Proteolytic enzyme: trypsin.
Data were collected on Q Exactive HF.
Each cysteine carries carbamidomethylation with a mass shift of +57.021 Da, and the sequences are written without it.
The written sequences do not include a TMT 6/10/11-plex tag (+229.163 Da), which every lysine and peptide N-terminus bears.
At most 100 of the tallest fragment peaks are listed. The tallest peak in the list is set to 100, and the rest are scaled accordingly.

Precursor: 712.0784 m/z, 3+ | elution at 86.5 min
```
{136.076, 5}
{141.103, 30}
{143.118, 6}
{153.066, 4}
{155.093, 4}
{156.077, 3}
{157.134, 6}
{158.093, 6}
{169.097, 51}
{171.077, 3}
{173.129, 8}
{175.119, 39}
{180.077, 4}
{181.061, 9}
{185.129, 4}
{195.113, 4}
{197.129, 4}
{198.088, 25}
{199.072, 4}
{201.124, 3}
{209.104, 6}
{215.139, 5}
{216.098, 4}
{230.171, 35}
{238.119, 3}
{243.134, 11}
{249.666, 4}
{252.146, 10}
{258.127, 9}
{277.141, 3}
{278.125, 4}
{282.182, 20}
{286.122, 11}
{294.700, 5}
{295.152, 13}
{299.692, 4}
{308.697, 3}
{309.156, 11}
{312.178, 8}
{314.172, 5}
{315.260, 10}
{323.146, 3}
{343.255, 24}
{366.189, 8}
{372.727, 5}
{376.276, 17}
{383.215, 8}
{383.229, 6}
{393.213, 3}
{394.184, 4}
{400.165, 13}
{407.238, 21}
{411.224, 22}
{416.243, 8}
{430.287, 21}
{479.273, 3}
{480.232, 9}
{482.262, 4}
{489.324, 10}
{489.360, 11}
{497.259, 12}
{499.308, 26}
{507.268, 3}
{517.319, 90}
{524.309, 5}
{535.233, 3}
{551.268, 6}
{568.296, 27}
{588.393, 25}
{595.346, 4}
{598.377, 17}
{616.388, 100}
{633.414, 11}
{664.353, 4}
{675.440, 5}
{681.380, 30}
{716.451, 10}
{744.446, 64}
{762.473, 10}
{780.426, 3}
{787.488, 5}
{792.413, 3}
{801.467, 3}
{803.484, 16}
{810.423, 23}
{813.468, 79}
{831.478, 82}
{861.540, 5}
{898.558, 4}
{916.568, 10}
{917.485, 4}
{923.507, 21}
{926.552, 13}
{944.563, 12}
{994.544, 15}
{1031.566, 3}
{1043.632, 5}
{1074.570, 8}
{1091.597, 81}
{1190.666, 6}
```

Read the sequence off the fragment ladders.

The precursor sits at m/z 712.0784 with charge 3+, so the neutral mass is 2133.213 Da.

y series, reading in from the C-terminus, initial value water plus a proton (19.018):
y1 175.119: +156.101 = R
y2 312.178: +137.059 = H
y3 383.215: +71.037 = A
y4 497.259: +114.044 = N
y5 568.296: +71.037 = A
y6 681.380: +113.084 = L/I
y7 810.423: +129.043 = E
y8 923.507: +113.084 = L/I
y9 994.544: +71.037 = A
y10 1091.597: +97.053 = P
y11 1190.666: +99.069 = V
From the end of the y ladder to the whole peptide (MH+): 943.55 = residues not identified by this step

The b series is read from the N-terminus and starts from a proton (1.007):
b1 343.255: +342.248 = L/I with the terminal +229.16
b2 430.287: +87.032 = S
b3 517.319: +87.032 = S
b4 616.388: +99.069 = V
b5 744.446: +128.058 = Q
b6 831.478: +87.032 = S
b7 944.563: +113.085 = L/I
b8 1043.632: +99.069 = V

For the matched peptide, ISSVQSIVPALEIANAHR, the calculated mass is 2133.211 Da. The ladders do not distinguish L from I.

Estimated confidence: confident
Ion assignments: 175.119 y1; 312.178 y2; 383.215 y3; 497.259 y4; 568.296 y5; 681.380 y6; 810.423 y7; 923.507 y8; 994.544 y9; 1091.597 y10; 1190.666 y11; 343.255 b1; 430.287 b2; 517.319 b3; 616.388 b4; 744.446 b5; 831.478 b6; 944.563 b7; 1043.632 b8; 158.093 y1-NH3; 295.152 y2-NH3; 366.189 y3-NH3; 480.232 y4-NH3; 551.268 y5-NH3; 664.353 y6-NH3; 792.413 y7-H2O; 1074.570 y10-NH3; 499.308 b3-H2O; 598.377 b4-H2O; 813.468 b6-H2O; 926.552 b7-H2O; 315.260 a1; 489.324 a3; 588.393 a4; 716.451 a5; 803.484 a6; 916.568 a7; 141.103 internal-PA-CO; 157.134 internal-AL-CO; 169.097 internal-PA; 173.129 internal-SI-CO; 185.129 internal-AL; 197.129 internal-VP; 198.088 internal-QS-H2O; 201.124 internal-SI; 209.104 internal-AH; 215.139 internal-LE-CO; 216.098 internal-QS; 243.134 internal-LE; 282.182 internal-PAL; 314.172 internal-ALE; 323.146 internal-NAH; 394.184 internal-ANAH; 411.224 internal-PALE; 524.309 internal-PALEI; 595.346 internal-PALEIA; 230.171 cleaved tag